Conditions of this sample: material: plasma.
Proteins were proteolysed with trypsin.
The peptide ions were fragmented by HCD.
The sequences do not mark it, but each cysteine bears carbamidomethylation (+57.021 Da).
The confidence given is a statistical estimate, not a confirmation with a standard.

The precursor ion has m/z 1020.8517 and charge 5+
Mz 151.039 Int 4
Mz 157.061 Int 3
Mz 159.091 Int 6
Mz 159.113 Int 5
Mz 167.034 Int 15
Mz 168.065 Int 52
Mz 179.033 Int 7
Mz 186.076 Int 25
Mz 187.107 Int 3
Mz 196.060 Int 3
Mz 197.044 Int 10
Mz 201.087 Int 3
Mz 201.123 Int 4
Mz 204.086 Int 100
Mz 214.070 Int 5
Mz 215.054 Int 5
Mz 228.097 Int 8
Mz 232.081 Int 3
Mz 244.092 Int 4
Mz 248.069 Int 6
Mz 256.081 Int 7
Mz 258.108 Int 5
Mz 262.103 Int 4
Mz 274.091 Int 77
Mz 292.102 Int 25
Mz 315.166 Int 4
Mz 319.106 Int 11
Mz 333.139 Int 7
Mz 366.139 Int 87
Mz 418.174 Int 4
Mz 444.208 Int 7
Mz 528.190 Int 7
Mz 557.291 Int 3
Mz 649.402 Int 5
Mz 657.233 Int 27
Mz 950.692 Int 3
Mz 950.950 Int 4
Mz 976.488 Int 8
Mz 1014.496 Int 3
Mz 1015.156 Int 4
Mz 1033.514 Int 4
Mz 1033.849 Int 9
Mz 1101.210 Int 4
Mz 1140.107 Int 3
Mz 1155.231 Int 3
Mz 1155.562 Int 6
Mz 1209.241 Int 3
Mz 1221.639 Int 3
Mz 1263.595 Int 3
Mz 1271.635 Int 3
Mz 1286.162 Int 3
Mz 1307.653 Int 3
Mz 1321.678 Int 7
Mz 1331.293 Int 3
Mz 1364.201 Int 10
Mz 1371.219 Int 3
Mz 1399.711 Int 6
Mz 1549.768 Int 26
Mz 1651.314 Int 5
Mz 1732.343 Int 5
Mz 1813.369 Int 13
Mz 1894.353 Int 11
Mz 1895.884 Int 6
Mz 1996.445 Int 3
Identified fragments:
m/z 649.40: y5
m/z 187.11: b2 +SV
m/z 315.17: b3 +Q
m/z 444.21: b4 +E
m/z 557.29: b5 +I
m/z 159.11: a2
m/z 168.07: oxonium HexNAc-2H2O
m/z 186.08: oxonium HexNAc-H2O
m/z 204.09: oxonium HexNAc
m/z 274.09: oxonium NeuAc-H2O
m/z 292.10: oxonium NeuAc
m/z 366.14: oxonium HexHexNAc
m/z 528.19: oxonium Hex2HexNAc
m/z 657.23: oxonium HexHexNAcNeuAc
m/z 1033.51: Y1(3+)
m/z 1101.21: Y2(3+)
m/z 1155.23: Y3(3+)
m/z 1209.24: Y4(3+)
m/z 1549.77: Y1(2+)
m/z 1651.31: Y2(2+)
m/z 1732.34: Y3(2+)
m/z 1813.37: Y4(2+)
m/z 258.11: int QE
m/z 1033.85: Y1(3+) iso1
m/z 1155.56: Y3(3+) iso1
Interpretation: SVQEIQATFFYFTPN[Glycan:HexNAc4Hex5NeuAc2]KTEDTIFLR, probability 90%
Modified residues: an N-glycan of composition HexNAc4Hex5NeuAc2 on N15
Formula: C219H335N37O101
Calculated monoisotopic mass: 5099.2215 Da
Matched intensity: 71%
Cleavages seen: 5 of 23
Neutral mass: 5099.222 Da